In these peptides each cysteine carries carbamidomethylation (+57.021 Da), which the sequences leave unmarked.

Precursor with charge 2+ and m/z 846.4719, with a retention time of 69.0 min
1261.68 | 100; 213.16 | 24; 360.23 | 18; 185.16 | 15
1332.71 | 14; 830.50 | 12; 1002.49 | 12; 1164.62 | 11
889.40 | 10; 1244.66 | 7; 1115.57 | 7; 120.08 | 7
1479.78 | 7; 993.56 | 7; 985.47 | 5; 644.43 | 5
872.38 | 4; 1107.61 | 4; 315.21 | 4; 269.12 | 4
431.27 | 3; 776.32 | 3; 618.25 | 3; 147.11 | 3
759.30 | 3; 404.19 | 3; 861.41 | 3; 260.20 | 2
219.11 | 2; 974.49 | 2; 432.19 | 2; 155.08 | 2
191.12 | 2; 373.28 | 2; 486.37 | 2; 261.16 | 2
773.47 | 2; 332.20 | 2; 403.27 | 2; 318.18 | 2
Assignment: VIFAPGNYGESALLIK
Confidence: 99%
Chemical formula: C80H126N18O22
Error: -0.1 ppm
Share of listed intensity explained: 81%
Backbone bonds with an ion: 12 of 15
Labelled peaks: 147.11 = y1; 260.20 = y2; 373.28 = y3; 486.37 = y4; 644.43 = y6; 773.47 = y7; 830.50 = y8; 993.56 = y9; 1164.62 = y11; 1261.68 = y12; 1332.71 = y13; 1479.78 = y14; 213.16 = b2; 360.23 = b3; 431.27 = b4; 1244.66 = y12-NH3; 185.16 = a2; 403.27 = a4; 155.08 = internal-PG; 191.12 = internal-FA-CO; 219.11 = internal-FA; 261.16 = internal-IF; 269.12 = internal-PGN; 332.20 = internal-IFA; 432.19 = internal-PGNY; 618.25 = internal-PGNYGE; 120.08 = imm(F)

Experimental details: Enzyme: trypsin. The spectra were recorded on Orbitrap Exploris 480.